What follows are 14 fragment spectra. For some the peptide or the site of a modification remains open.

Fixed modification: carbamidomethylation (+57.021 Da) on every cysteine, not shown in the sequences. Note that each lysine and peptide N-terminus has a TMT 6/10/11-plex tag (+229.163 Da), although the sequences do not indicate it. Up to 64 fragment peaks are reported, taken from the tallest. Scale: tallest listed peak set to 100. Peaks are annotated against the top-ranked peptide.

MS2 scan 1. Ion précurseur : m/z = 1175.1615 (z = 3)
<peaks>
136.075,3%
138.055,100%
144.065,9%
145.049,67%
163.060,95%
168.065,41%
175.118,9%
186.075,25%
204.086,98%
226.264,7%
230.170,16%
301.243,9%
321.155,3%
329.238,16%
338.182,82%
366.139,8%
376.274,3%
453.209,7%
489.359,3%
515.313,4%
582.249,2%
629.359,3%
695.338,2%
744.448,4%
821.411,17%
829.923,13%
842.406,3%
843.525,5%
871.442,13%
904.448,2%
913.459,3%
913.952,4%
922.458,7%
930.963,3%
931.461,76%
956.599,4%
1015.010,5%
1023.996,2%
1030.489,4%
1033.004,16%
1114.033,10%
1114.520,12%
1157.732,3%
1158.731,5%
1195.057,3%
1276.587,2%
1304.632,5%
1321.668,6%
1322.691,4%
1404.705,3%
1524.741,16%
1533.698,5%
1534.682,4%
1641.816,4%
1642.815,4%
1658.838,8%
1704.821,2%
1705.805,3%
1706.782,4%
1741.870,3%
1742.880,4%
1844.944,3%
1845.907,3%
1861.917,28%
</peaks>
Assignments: 175.118: y1 +R | 338.182: y2 +Y | 453.209: y3 +D | 582.249: y4 +E | 695.338: y5 +I | 842.406: y6 +F | 1030.489: y8 +ST | 329.238: b1 +V | 515.313: b2 +W | 629.359: b3 +N | 1321.668: b9 | 321.155: y2-NH3 | 1304.632: b9-NH3 | 301.243: a1 | 138.055: ox HexNAc fragment | 144.065: ox HexNAc fragment | 168.065: ox HexNAc-2H2O | 186.075: ox HexNAc-H2O | 204.086: ox HexNAc | 366.139: ox HexHexNAc | 829.923: Y0++ | 931.461: Y1++ | 1033.004: Y2++ | 1114.033: Y3++ | 1195.057: Y4++ | 1658.838: Y0 | 1861.917: Y1 | 136.075: Y immonium | 230.170: intact tag
Match: VWN[Glycan:HexNAc2Hex9]STFIEDYR
Estimated confidence: 0.90
Modifications: an N-glycan of composition HexNAc2Hex9 on N3; Formula: C144[13C]4H228N19[15N]O77; From protein: Integrin alpha-3 (ITGA3, P26006); Protein positions: 933-943; Measured neutral mass: 3522.463 Da

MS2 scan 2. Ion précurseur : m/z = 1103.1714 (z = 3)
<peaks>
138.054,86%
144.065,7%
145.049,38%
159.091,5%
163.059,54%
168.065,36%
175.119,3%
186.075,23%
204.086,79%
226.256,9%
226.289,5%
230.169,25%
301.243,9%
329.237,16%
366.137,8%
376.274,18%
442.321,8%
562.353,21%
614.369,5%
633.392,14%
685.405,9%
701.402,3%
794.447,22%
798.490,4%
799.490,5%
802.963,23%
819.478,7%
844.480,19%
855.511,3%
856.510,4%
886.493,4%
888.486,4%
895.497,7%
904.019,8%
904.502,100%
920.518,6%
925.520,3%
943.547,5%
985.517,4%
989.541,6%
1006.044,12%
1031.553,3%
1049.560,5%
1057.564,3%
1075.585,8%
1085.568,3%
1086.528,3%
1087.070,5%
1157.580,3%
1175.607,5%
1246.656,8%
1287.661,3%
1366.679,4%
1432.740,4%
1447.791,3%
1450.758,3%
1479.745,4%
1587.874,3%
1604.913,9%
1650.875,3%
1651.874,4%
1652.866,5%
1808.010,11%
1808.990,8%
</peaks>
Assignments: 376.274: y1 +K | 562.353: y2 +W | 633.392: y3 +A | 920.518: y5 +TW | 1049.560: y6 +E | 329.237: b1 +V | 442.321: b2 +I | 685.405: b4 +NE | 1031.553: y6-H2O | 301.243: a1 | 138.054: ox HexNAc fragment | 144.065: ox HexNAc fragment | 168.065: ox HexNAc-2H2O | 186.075: ox HexNAc-H2O | 204.086: ox HexNAc | 366.137: ox HexHexNAc | 802.963: Y0++ | 904.502: Y1++ | 1006.044: Y2++ | 1087.070: Y3++ | 1604.913: Y0 | 159.091: W immonium | 230.169: intact tag
Match: VIN[Glycan:HexNAc2Hex8]ETWAWK
Estimated confidence: 0.90
Modifications: an N-glycan of composition HexNAc2Hex8 on N3; Formula: C135[13C]8H225N17[15N]2O68; From protein: Hypoxia up-regulated protein 1 (HYOU1, Q9Y4L1); Protein positions: 860-868; Measured neutral mass: 3306.492 Da

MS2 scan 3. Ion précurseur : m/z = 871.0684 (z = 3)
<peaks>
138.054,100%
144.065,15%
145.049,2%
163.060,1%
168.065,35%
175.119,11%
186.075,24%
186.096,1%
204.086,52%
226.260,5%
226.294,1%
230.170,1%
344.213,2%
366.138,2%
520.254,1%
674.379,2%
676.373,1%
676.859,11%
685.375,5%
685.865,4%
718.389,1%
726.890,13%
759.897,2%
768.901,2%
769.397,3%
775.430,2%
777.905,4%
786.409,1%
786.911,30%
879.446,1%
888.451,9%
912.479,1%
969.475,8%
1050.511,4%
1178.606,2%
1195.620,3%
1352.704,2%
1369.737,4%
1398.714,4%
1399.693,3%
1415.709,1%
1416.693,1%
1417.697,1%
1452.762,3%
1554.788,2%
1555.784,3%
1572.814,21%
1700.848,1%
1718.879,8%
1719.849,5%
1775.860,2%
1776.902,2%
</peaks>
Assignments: 175.119: y1 +R | 674.379: y6 | 775.430: y7 +T | 912.479: y8 +H | 344.213: b1 +N | 1195.620: b9 | 1178.606: b9-NH3 | 138.054: ox HexNAc fragment | 144.065: ox HexNAc fragment | 168.065: ox HexNAc-2H2O | 186.075: ox HexNAc-H2O | 204.086: ox HexNAc | 366.138: ox HexHexNAc | 685.375: Y0++ | 786.911: Y1++ | 888.451: Y2++ | 969.475: Y3++ | 1050.511: Y4++ | 1369.737: Y0 | 1572.814: Y1 | 1718.879: Y1+Fuc | 230.170: intact tag
Match: NN[Glycan:HexNAc3Hex3Fuc1]HTASILDR
Estimated confidence: 0.90
Modifications: an N-glycan of composition HexNAc3Hex3Fuc1 on N2; Formula: C102[13C]4H176N21[15N]O53; From protein: CD63 antigen (CD63, P08962); Protein positions: 129-138; Measured neutral mass: 2610.183 Da

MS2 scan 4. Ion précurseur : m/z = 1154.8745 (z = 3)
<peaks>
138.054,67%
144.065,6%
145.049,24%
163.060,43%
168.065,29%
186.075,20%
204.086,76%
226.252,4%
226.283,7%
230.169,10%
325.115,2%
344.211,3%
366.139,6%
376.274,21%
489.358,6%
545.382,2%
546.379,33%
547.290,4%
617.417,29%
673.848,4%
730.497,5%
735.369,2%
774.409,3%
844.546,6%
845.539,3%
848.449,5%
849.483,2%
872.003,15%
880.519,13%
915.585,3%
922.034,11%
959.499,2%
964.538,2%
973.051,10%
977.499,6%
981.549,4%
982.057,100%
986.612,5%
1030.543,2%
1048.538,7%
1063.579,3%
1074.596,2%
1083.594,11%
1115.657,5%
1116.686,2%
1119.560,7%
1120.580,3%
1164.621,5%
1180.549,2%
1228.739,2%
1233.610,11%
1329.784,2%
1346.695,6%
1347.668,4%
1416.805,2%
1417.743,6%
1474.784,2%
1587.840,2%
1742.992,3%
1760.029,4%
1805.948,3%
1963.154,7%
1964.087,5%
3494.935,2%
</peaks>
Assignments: 376.274: y1 +K | 489.358: y2 +L | 546.379: y3 +G | 617.417: y4 +A | 730.497: y5 +L | 844.546: y6 +N | 915.585: y7 +A | 986.612: y8 +A | 1115.657: y9 +E | 1228.739: y10 +I | 1329.784: y11 +T | 1416.805: y12 +S | 344.211: b1 +N | 774.409: b5 | 1030.543: b8 +AAN | 138.054: ox HexNAc fragment | 144.065: ox HexNAc fragment | 168.065: ox HexNAc-2H2O | 186.075: ox HexNAc-H2O | 204.086: ox HexNAc | 366.139: ox HexHexNAc | 880.519: Y0++ | 982.057: Y1++ | 1083.594: Y2++ | 1164.621: Y3++ | 1760.029: Y0 | 230.169: intact tag
Match: N[Glycan:HexNAc2Hex8]STIEAANLAGLK
Estimated confidence: 0.90
Modifications: an N-glycan of composition HexNAc2Hex8 on N1; Formula: C135[13C]8H242N20[15N]2O74; From protein: Heat shock 70 kDa protein 13 (HSPA13, P48723); Protein positions: 184-196; Measured neutral mass: 3461.602 Da

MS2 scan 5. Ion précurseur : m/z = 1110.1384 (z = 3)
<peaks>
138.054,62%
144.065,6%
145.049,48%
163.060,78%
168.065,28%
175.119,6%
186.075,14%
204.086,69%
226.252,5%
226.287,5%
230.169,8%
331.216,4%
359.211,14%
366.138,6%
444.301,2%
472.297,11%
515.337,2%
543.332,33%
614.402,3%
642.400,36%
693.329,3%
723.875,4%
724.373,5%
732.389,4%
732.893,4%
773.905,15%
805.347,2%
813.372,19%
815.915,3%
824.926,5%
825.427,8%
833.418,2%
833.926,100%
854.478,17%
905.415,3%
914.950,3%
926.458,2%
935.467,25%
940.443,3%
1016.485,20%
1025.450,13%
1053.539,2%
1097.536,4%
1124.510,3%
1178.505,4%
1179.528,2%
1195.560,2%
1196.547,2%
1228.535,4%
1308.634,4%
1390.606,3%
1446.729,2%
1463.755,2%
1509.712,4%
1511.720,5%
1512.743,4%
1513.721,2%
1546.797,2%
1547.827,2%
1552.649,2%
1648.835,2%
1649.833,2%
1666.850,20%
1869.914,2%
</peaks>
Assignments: 175.119: y1 +R | 359.211: b1 +E | 472.297: b2 +L | 543.332: b3 +A | 642.400: b4 +V | 854.478: b6 +PD | 805.347: y7-NH3 | 331.216: a1 | 444.301: a2 | 515.337: a3 | 614.402: a4 | 138.054: ox HexNAc fragment | 144.065: ox HexNAc fragment | 168.065: ox HexNAc-2H2O | 186.075: ox HexNAc-H2O | 204.086: ox HexNAc | 366.138: ox HexHexNAc | 732.389: Y0++ | 833.926: Y1++ | 935.467: Y2++ | 1016.485: Y3++ | 1463.755: Y0 | 1666.850: Y1 | 1869.914: Y2 | 230.169: intact tag | 732.893: Y0++ iso1
Match: ELAVPDGYTN[Glycan:HexNAc2Hex9]R
Estimated confidence: 0.90
Modifications: an N-glycan of composition HexNAc2Hex9 on N10; Formula: C131[13C]4H219N18[15N]O76; From protein: Integrin alpha-3 (ITGA3, P26006); Protein positions: 77-87; Measured neutral mass: 3327.393 Da

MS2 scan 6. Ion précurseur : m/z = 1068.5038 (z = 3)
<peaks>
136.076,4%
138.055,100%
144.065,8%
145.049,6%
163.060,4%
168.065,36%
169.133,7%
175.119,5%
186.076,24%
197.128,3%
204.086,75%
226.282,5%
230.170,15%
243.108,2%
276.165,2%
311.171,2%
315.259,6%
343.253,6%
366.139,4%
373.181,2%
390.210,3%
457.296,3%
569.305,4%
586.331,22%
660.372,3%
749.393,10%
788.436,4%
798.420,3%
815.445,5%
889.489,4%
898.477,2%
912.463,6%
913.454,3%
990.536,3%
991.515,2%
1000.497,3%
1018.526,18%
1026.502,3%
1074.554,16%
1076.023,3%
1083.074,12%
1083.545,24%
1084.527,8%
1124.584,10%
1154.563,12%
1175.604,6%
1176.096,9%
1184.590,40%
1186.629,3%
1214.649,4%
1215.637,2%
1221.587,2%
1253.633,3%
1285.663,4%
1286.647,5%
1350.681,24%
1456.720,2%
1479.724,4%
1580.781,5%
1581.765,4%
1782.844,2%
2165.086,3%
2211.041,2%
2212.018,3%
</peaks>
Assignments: none made
Match: unknown
Measured neutral mass: 3202.490 Da

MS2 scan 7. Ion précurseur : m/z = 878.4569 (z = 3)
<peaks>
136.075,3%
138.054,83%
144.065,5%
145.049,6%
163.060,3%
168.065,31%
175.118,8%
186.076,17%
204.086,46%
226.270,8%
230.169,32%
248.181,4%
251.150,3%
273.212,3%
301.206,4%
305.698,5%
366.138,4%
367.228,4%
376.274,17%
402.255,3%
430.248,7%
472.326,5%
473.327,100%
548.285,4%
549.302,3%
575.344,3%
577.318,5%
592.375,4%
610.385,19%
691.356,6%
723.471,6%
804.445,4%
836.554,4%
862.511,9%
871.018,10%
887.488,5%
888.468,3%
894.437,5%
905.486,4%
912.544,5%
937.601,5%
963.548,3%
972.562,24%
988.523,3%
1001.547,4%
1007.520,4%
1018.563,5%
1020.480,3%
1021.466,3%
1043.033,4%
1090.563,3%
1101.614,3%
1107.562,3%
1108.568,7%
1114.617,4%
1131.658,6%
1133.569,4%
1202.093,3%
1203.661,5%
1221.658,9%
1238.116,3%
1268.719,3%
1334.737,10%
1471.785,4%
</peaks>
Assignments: 376.274: y1 +K | 473.327: y2 +P | 610.385: y3 +H | 305.698: y3++ | 723.471: y4 +I | 836.554: y5 +L | 937.601: y6 +T | 301.206: b1 +A | 430.248: b2 +E | 577.318: b3 +F | 691.356: b4 +N | 804.445: b5 +I | 905.486: b6 +T | 1018.563: b7 +L | 1131.658: b8 +I | 1268.719: b9 +H | 592.375: y3-H2O | 887.488: b6-H2O | 888.468: b6-NH3 | 1001.547: b7-NH3 | 1114.617: b8-NH3 | 273.212: a1 | 402.255: a2 | 138.054: ox HexNAc fragment | 144.065: ox HexNAc fragment | 168.065: ox HexNAc-2H2O | 186.076: ox HexNAc-H2O | 204.086: ox HexNAc | 366.138: ox HexHexNAc | 871.018: Y0++ | 972.562: Y1++ | 251.150: int IH | 230.169: intact tag
Match: AEFN[Glycan:HexNAc2Hex3]ITLIHPK
Estimated confidence: 0.90
Modifications: an N-glycan of composition HexNAc2Hex3 on N4; Formula: C110[13C]8H191N19[15N]2O45; From protein: Aminopeptidase N (ANPEP, P15144); Protein positions: 231-241; Measured neutral mass: 2632.349 Da

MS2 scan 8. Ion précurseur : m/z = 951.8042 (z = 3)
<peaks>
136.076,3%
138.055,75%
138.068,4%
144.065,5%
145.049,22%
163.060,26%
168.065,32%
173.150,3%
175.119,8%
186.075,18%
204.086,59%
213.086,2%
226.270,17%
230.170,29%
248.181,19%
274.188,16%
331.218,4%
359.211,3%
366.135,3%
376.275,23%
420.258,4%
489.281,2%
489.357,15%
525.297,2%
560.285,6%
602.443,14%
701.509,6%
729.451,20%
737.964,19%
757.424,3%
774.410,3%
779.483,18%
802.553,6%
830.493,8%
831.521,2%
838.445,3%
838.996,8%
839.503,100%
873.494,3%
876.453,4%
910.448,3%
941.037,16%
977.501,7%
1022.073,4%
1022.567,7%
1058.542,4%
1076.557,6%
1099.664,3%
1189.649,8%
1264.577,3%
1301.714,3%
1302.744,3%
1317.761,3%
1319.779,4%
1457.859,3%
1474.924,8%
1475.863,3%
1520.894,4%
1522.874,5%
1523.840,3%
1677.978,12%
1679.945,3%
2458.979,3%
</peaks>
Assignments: 376.275: y1 +K | 489.357: y2 +I | 602.443: y3 +L | 701.509: y4 +V | 802.553: y5 +T | 359.211: b1 +E | 560.285: b3 +SN | 774.410: b5 +IT | 873.494: b6 +V | 1099.664: b8 +LI | 331.218: a1 | 138.055: ox HexNAc fragment | 144.065: ox HexNAc fragment | 168.065: ox HexNAc-2H2O | 186.075: ox HexNAc-H2O | 204.086: ox HexNAc | 366.135: ox HexHexNAc | 737.964: Y0++ | 839.503: Y1++ | 941.037: Y2++ | 1022.073: Y3++ | 1474.924: Y0 | 1677.978: Y1 | 230.170: intact tag | 1022.567: Y3++ iso1
Match: ESN[Glycan:HexNAc2Hex6]ITVLIK
Estimated confidence: 0.90
Modifications: an N-glycan of composition HexNAc2Hex6 on N3; Formula: C113[13C]8H207N15[15N]2O59; From protein: CUB domain-containing protein 1 (CDCP1, Q9H5V8); Protein positions: 37-45; Measured neutral mass: 2852.391 Da

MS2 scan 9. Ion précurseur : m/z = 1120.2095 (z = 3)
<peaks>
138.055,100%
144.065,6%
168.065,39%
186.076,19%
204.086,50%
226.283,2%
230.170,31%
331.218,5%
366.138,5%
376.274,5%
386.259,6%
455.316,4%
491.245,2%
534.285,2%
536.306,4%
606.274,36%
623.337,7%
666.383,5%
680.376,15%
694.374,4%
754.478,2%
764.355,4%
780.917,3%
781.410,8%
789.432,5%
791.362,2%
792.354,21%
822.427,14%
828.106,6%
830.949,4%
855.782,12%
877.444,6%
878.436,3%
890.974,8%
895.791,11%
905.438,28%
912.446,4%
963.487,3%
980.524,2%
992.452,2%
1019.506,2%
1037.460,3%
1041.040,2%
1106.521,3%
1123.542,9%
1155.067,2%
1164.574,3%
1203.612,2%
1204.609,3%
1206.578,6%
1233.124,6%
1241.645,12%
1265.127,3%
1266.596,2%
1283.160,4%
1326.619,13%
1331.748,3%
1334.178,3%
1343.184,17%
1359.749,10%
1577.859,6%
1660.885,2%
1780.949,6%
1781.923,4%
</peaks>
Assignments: 376.274: y1 +K | 536.306: y2 +C | 623.337: y3 +S | 694.374: y4 +A | 781.410: y5 +S | 912.446: y6 +M | 1123.542: y8 +PN | 1577.859: y10 +PK | 789.432: y10++ | 331.218: b1 +T | 491.245: b2 +C | 606.274: b3 +D | 792.354: b4 +W | 905.438: b5 +L | 1359.749: b7 +PK | 680.376: b7++ | 1106.521: y8-NH3 | 780.917: y10-NH3++ | 764.355: a4 | 877.444: a5 | 1331.748: a7 | 138.055: ox HexNAc fragment | 144.065: ox HexNAc fragment | 168.065: ox HexNAc-2H2O | 186.076: ox HexNAc-H2O | 204.086: ox HexNAc | 366.138: ox HexHexNAc | 828.106: Y0+++ | 895.791: Y1+++ | 963.487: Y2+++ | 1241.645: Y0++ | 1343.184: Y1++ | 455.316: int PK | 754.478: int WLPK | 230.170: intact tag
Match: TCDWLPKPNMSASCK plus an N-glycan near 876 Da; its composition is open
Estimated confidence: 0.90
Measured neutral mass: 3357.607 Da

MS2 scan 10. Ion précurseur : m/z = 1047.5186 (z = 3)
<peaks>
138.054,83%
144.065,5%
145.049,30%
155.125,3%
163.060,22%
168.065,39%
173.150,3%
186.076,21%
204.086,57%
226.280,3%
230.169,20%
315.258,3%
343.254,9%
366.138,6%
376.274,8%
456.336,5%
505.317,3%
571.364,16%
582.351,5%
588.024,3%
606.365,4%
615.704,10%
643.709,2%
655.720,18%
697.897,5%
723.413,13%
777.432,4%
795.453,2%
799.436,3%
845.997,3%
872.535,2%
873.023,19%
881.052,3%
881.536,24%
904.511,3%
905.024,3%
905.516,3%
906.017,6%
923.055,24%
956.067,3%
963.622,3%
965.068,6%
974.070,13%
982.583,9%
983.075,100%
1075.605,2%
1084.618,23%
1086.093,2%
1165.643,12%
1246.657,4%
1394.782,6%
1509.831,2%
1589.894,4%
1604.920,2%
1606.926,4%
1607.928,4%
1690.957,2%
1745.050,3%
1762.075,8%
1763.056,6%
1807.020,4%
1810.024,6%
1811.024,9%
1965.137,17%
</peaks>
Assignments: 376.274: y1 +K | 505.317: y2 +E | 606.365: y3 +T | 963.622: y4 +K | 343.254: b1 +L | 456.336: b2 +I | 571.364: b3 +D | 315.258: a1 | 138.054: ox HexNAc fragment | 144.065: ox HexNAc fragment | 168.065: ox HexNAc-2H2O | 186.076: ox HexNAc-H2O | 204.086: ox HexNAc | 366.138: ox HexHexNAc | 588.024: Y0+++ | 655.720: Y1+++ | 723.413: Y2+++ | 777.432: Y3+++ | 881.536: Y0++ | 983.075: Y1++ | 1084.618: Y2++ | 1165.643: Y3++ | 1246.657: Y4++ | 1762.075: Y0 | 1965.137: Y1 | 230.169: intact tag
Match: LIDNN[Glycan:HexNAc2Hex6]KTEK
Estimated confidence: 0.90
Modifications: an N-glycan of composition HexNAc2Hex6 on N5; Formula: C121[13C]12H225N18[15N]3O63; From protein: Prosaposin (PSAP, P07602); Protein positions: 328-336; Measured neutral mass: 3139.534 Da

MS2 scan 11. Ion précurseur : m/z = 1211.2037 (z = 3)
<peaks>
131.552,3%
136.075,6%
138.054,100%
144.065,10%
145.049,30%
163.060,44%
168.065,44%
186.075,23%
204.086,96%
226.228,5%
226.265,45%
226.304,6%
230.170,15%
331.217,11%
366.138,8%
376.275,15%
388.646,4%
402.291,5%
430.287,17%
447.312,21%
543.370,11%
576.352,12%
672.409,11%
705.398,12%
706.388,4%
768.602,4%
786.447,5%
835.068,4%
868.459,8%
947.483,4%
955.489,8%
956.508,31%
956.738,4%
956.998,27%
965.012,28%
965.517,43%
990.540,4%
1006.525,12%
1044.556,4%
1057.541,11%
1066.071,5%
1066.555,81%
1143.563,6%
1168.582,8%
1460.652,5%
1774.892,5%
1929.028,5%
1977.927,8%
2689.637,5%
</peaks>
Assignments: 376.275: y1 +K | 447.312: y2 +A | 576.352: y3 +E | 705.398: y4 +E | 868.459: y5 +Y | 955.489: y6 +S | 1143.563: y8 +ST | 331.217: b1 +T | 430.287: b2 +V | 543.370: b3 +L | 672.409: b4 +E | 786.447: b5 +N | 402.291: a2 | 138.054: ox HexNAc fragment | 144.065: ox HexNAc fragment | 168.065: ox HexNAc-2H2O | 186.075: ox HexNAc-H2O | 204.086: ox HexNAc | 366.138: ox HexHexNAc | 965.012: Y0++ | 1066.555: Y1++ | 1929.028: Y0 | 136.075: Y immonium | 230.170: intact tag | 965.517: Y0++ iso1
Match: TVLEN[Glycan:HexNAc2Hex8]STSYEEAK
Estimated confidence: 0.90
Modifications: an N-glycan of composition HexNAc2Hex8 on N5; Formula: C142[13C]8H245N19[15N]2O80; From protein: Acid ceramidase (ASAH1, Q13510); Protein positions: 255-267; Measured neutral mass: 3630.589 Da

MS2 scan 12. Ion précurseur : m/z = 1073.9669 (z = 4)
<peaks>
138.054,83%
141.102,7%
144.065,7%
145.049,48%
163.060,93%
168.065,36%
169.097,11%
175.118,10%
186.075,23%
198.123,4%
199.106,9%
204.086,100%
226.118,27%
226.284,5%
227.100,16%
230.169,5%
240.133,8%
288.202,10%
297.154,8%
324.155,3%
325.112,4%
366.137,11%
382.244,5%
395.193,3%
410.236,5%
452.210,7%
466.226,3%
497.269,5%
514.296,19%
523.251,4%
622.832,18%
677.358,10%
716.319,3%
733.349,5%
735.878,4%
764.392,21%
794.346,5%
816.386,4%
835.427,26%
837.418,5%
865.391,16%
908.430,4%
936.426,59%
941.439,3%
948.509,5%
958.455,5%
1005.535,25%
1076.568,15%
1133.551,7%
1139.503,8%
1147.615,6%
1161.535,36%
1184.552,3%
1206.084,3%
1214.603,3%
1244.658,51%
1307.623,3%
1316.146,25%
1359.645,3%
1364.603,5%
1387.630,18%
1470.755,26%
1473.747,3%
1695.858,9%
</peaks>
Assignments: 175.118: y1 +R | 288.202: y2 +L | 514.296: y4 +PE | 677.358: y5 +Y | 764.392: y6 +S | 835.427: y7 +A | 948.509: y8 +L | 1005.535: y9 +G | 1076.568: y10 +A | 1147.615: y11 +A | 1244.658: y12 +P | 622.832: y12++ | 1470.755: y14 +PE | 735.878: y14++ | 1695.858: y16 +PQ | 733.349: b5 | 958.455: b7 +PQ | 1184.552: b9 +PE | 497.269: y4-NH3 | 716.319: b5-NH3 | 941.439: b7-NH3 | 138.054: ox HexNAc fragment | 144.065: ox HexNAc fragment | 168.065: ox HexNAc-2H2O | 186.075: ox HexNAc-H2O | 204.086: ox HexNAc | 366.137: ox HexHexNAc | 1214.603: Y0++ | 1316.146: Y1++ | 141.102: int AP-CO | 169.097: int AP | 198.123: int PQ-CO | 199.106: int PE-CO | 226.118: int PQ | 227.100: int PE | 240.133: int AAP | 297.154: int APQ | 324.155: int PEP | 395.193: int PEPA | 410.236: int PAAGL | 452.210: int PQPE | 466.226: int PEPAA | 523.251: int PEPAAG | 230.169: intact tag
Match: N[Glycan:HexNAc2Hex9]CSAAPQPEPAAGLASYPELR
Estimated confidence: 0.90
Modifications: an N-glycan of composition HexNAc2Hex9 on N1; Formula: C172[13C]4H283N30[15N]O89S; From protein: Cartilage-associated protein (CRTAP, O75718); Protein positions: 87-107; Measured neutral mass: 4291.838 Da

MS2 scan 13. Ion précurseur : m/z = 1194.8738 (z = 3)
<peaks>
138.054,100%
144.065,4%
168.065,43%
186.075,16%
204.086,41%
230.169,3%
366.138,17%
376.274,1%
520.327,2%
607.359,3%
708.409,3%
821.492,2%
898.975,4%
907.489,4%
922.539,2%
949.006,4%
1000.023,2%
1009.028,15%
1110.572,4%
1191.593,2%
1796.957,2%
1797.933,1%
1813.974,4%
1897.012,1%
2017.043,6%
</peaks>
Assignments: 376.274: y1 +K | 520.327: y3 +GS | 607.359: y4 +S | 708.409: y5 +T | 821.492: y6 +L | 922.539: y7 +T | 138.054: ox HexNAc fragment | 144.065: ox HexNAc fragment | 168.065: ox HexNAc-2H2O | 186.075: ox HexNAc-H2O | 204.086: ox HexNAc | 366.138: ox HexHexNAc | 907.489: Y0++ | 1009.028: Y1++ | 1110.572: Y2++ | 1191.593: Y3++ | 1813.974: Y0 | 2017.043: Y1 | 230.169: intact tag
Match: TCSSNLTLTSGSK plus an N-glycan near 1769 Da; its composition is open
Estimated confidence: 0.90
Measured neutral mass: 3581.600 Da

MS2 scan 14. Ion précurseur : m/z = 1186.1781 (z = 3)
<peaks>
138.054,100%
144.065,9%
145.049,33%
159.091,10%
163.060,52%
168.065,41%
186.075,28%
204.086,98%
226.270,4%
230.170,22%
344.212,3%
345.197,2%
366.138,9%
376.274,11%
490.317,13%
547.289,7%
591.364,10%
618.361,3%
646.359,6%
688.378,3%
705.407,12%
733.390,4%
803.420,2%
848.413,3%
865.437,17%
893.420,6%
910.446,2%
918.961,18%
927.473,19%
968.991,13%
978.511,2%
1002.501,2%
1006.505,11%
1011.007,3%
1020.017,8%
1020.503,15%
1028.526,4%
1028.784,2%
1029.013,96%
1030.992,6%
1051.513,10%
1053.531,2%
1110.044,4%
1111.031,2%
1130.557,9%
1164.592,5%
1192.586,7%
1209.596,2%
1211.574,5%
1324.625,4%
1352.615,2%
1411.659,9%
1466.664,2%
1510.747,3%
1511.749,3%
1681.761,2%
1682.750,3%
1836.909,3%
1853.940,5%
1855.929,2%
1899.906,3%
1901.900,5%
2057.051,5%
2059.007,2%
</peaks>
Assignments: 376.274: y1 +K | 490.317: y2 +N | 591.364: y3 +T | 705.407: y4 +N | 865.437: y5 +C | 1051.513: y6 +W | 1164.592: y7 +L | 1324.625: y8 +C | 1411.659: y9 +S | 344.212: b1 +N | 803.420: b5 | 688.378: y4-NH3 | 848.413: y5-NH3 | 138.054: ox HexNAc fragment | 144.065: ox HexNAc fragment | 168.065: ox HexNAc-2H2O | 186.075: ox HexNAc-H2O | 204.086: ox HexNAc | 366.138: ox HexHexNAc | 927.473: Y0++ | 1029.013: Y1++ | 1130.557: Y2++ | 1211.574: Y3++ | 1853.940: Y0 | 159.091: W immonium | 230.170: intact tag
Match: N[Glycan:HexNAc2Hex8]VSCLWCNTNK
Estimated confidence: 0.90
Modifications: an N-glycan of composition HexNAc2Hex8 on N1; Formula: C137[13C]8H236N22[15N]2O73S2; From protein: Pituitary tumor-transforming gene 1 protein-interacting protein (PTTG1IP, P53801); Protein positions: 54-64; Measured neutral mass: 3555.512 Da

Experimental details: The sample material stems from Homo sapiens. Sample details: strain: SaOS-2; material: osteosarcoma cells; tmt mix: MST4 overexpression and empty vector control, three replicates each. Proteolytic enzyme: trypsin. Fragment spectra were generated by HCD and measured on Orbitrap Fusion.